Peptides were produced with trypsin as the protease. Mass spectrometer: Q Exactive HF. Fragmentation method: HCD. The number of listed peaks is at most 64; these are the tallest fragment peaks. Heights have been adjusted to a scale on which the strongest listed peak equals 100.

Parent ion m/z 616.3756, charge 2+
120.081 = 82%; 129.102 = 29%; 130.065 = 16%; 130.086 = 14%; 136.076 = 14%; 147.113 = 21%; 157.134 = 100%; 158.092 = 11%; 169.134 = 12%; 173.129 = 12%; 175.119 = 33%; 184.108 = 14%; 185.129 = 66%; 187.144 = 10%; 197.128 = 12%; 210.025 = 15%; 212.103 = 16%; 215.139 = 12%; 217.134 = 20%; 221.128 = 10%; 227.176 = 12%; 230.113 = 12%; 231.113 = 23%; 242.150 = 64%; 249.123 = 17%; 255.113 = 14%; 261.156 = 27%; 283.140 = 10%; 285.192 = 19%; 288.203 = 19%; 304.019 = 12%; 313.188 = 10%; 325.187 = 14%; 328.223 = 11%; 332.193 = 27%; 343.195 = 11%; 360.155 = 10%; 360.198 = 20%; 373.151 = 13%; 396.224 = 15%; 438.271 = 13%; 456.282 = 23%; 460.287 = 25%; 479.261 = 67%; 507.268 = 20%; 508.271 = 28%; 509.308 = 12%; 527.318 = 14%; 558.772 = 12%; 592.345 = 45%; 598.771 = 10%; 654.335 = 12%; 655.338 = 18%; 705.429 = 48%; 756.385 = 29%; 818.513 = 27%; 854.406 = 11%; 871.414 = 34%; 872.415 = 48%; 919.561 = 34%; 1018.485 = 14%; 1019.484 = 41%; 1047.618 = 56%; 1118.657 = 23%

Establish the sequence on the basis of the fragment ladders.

The neutral mass calculated from the precursor m/z 616.3756 and charge 2+ is 1230.737 Da.

Reading from the C-terminal end, the y series starts at water plus a proton (19.018):
y1 147.113: +128.095 = K
y2 261.156: +114.043 = N
y3 332.193: +71.037 = A
y4 479.261: +147.068 = F
y5 592.345: +113.084 = L/I
y6 705.429: +113.084 = L/I
y7 818.513: +113.084 = L/I
y8 919.561: +101.048 = T
y? 1047.618: +128.057 = a gap consistent with Q, or A + G
y? 1118.657: +71.039 = A
MH+ exceeds the last y ion by 113.09, corresponding to L/I

The b ions, taken from the N-terminus, build up from a proton (1.007):
b2 185.129: +184.122 = a gap consistent with A + L/I
b3 242.150: +57.021 = G
b4 313.188: +71.038 = A
b6 527.318: +214.130 = a gap consistent with L/I + T

Peptide match LAGATLLIFANK; calc. mass 1230.734 Da. The mass differences alone cannot distinguish L from I.

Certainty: 99%
Labelled peaks: 157.134 a2; 120.081 Imm-F; 479.261 y4; 185.129 b2; 242.150 b3; 1047.618 y10; 705.429 y6; 592.345 y5; 919.561 y8; 129.102 y1-H2O; 261.156 y2; 818.513 y7; 332.193 y3; 460.287 y8++; 1118.657 y11; 147.113 y1; 285.192 a4; 212.103 int. GAT-H2O; 396.224 b5-H2O; 130.086 y1-NH3; 527.318 b6; 509.308 b6-H2O; 230.113 int. GAT; 197.128 int. TL-H2O; 215.139 int. TL; 227.176 int. LL; 328.223 int. TLL; 343.195 int. GATL; 187.144 int. TL-CO; 313.188 b4